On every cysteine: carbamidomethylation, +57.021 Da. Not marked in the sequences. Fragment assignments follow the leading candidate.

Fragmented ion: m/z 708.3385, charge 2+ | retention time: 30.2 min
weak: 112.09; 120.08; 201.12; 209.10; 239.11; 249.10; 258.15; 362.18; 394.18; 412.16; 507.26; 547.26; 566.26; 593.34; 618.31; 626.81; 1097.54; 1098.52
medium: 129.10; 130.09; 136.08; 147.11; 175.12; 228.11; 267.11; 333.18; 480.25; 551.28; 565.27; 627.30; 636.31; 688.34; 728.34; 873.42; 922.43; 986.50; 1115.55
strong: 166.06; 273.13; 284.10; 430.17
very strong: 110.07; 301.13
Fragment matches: [(301.13, "b2"), (110.07, "immonium H"), (430.17, "b3"), (273.13, "a2"), (480.25, "y4"), (129.10, "y1-H2O"), (1115.55, "y10"), (986.50, "y9"), (147.11, "y1"), (551.28, "y5"), (688.34, "y6"), (873.42, "y8"), (267.11, "int HE"), (333.18, "y3"), (136.08, "immonium Y"), (130.09, "y1-NH3"), (728.34, "b6"), (626.81, "y11++"), (258.15, "y2-H2O"), (209.10, "int HA"), (239.11, "int HE-CO"), (120.08, "immonium F"), (412.16, "b3-H2O"), (394.18, "int GQHA"), (249.10, "int HE-H2O"), (1097.54, "y10-H2O"), (1098.52, "y10-NH3")]
Interpretation: YHELGQHAFGEK [almost certain, 99%]
Molecular formula: C64H90N18O19
Theoretical neutral mass: 1414.6630 Da
Precursor mass error: -0.4 ppm
Explained intensity: 74%
Cleavages seen: 9 of 11
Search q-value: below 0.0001

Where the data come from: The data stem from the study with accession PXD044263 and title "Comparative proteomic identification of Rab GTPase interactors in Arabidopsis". Sample from Arabidopsis thaliana. Sample conditions: strain: Col-0; material: roots; treatment: naphthyl acetic acid; dose: 5 µM; time: 3 days after treatment (17 days growth); medium: 0.3x Murashige and Skoog, 1% sucrose, liquid; extract: anti-GFP co-immunoprecipitation of crosslinked microsomes. The proteins were cleaved with trypsin. The instrument in this experiment was Q Exactive.